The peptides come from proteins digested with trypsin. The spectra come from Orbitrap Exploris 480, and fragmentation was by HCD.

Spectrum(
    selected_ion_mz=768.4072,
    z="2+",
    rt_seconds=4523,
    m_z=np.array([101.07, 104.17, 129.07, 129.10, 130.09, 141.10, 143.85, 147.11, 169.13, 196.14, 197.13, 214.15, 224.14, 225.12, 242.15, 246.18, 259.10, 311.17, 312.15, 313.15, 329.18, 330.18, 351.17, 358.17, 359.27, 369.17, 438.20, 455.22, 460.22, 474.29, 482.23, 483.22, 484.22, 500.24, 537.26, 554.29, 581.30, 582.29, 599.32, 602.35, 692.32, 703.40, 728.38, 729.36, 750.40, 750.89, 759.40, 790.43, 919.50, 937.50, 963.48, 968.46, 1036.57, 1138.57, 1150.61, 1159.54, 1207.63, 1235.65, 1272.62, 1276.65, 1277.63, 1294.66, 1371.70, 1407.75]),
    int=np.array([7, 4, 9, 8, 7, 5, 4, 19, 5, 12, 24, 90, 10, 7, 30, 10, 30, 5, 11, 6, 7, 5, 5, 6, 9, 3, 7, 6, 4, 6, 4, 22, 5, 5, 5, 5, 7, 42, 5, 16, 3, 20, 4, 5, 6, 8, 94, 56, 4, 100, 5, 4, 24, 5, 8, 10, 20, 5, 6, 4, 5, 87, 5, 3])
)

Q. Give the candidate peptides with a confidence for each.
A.
#1 QISGNVFSTGADLVK (0.99)

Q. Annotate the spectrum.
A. y9 (937.50), prec-H2O 2+ (759.40), a2 (214.15), y13 (1294.66), y8 (790.43), b6-NH3 (582.29), int. SGN (259.10), b2 (242.15), y10 (1036.57), b5-NH3 (483.22), y7 (703.40), y12 (1207.63), y1 (147.11), y6 (602.35), b3-NH3 (312.15), b12-H2O (1159.54), y2 (246.18), b2-H2O (224.14), y3 (359.27), int. GA (129.07), y11 (1150.61), y1-H2O (129.10), a1 (101.07), b2-NH3 (225.12), b6-H2O (581.30), y1-NH3 (130.09), b3 (329.18), int. SGNV (358.17), y4 (474.29), b13-H2O (1272.62), b3-H2O (311.17), b6 (599.32), b7-NH3 (729.36), y13-NH3 (1277.63), b14-H2O (1371.70), b5 (500.24), b7-H2O (728.38), b5-H2O (482.23), y13-H2O (1276.65), y14 (1407.75), b4-NH3 (369.17)